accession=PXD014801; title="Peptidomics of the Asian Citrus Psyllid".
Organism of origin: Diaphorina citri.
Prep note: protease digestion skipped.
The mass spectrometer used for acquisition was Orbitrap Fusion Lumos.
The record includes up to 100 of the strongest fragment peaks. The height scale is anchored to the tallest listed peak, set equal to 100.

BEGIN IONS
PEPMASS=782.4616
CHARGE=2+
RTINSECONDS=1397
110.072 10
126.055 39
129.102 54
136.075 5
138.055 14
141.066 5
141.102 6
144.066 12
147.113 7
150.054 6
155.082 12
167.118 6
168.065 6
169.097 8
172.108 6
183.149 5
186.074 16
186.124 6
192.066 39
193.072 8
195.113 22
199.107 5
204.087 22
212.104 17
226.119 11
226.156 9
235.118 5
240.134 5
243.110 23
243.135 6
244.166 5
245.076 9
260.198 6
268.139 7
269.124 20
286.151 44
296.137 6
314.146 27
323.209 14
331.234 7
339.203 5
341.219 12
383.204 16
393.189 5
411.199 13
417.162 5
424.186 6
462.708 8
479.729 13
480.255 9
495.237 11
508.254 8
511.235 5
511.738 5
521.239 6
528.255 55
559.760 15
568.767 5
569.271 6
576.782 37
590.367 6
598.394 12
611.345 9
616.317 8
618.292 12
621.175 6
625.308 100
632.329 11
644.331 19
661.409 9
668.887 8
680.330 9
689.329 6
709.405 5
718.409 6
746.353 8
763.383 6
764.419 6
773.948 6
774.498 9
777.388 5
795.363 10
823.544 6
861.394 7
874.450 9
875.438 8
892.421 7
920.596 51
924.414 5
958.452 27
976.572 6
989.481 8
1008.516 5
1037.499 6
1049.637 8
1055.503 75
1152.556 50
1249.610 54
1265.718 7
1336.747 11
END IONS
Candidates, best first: {"KVASEEPPKPAVALK": "90%"}
Precursor error: +3.5 ppm
Intensity explained: 16%
Cleavages seen: 10 of 14
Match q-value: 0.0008
Source protein: MICOS complex subunit (LOC103505869, A0A1S3CV66)
Location: 211-225
Observed mass: 1562.909 Da
What each peak is: {"y1-H2O": 129.10, "y1": 147.11, "y2": 260.20, "y3": 331.23, "b8-NH3++": 411.20, "y6": 598.39, "b6": 644.33, "y13++": 668.89, "b14++": 709.41, "y14++": 718.41, "p-NH3++": 773.95, "y8": 823.54, "y9": 920.60, "y10": 1049.64, "y12": 1265.72, "y13": 1336.75}